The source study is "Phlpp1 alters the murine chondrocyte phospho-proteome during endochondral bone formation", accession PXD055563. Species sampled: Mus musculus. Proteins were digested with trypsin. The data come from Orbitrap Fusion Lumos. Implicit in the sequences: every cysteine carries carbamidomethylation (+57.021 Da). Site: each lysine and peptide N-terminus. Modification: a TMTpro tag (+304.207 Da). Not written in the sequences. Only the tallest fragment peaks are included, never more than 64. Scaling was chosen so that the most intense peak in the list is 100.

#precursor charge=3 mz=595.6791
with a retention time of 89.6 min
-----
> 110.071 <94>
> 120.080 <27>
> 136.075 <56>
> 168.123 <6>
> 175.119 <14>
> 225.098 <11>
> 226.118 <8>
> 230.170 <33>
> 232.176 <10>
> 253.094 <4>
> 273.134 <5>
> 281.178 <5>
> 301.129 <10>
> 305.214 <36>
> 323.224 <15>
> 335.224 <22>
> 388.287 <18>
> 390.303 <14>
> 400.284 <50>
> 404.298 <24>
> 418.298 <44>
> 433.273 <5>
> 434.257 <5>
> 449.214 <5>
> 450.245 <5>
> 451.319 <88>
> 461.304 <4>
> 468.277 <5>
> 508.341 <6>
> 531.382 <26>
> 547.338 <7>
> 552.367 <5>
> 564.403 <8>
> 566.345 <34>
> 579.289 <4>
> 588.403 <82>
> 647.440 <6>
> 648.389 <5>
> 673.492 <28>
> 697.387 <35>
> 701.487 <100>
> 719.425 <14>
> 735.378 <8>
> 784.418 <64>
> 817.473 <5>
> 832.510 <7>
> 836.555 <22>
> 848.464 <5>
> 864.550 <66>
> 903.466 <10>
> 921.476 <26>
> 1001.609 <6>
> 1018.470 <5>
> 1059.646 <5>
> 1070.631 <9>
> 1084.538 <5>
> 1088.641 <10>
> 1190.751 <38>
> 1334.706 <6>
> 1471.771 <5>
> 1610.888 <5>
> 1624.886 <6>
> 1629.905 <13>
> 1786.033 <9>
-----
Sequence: LLGLYHSMDK (99%)
Molecular formula: C69[13C]14H135N15[15N]4O21S
Monoisotopic mass: 1784.0152 Da
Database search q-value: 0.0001
Organism: Mus musculus
Ion assignments: {"110.071": "imm H", "136.075": "imm Y", "225.098": "int(HS)", "273.134": "int(YH-CO)", "301.129": "int(YH)", "305.214": "intact tag", "390.303": "a1", "418.298": "b1", "451.319": "y1", "531.382": "b2", "566.345": "y2", "588.403": "b3", "673.492": "a4", "697.387": "y3", "701.487": "b4", "784.418": "y4", "836.555": "a5", "864.550": "b5", "903.466": "y5-H2O", "921.476": "y5", "1001.609": "b6", "1070.631": "b7-H2O", "1084.538": "y6", "1088.641": "b7", "1334.706": "b9"}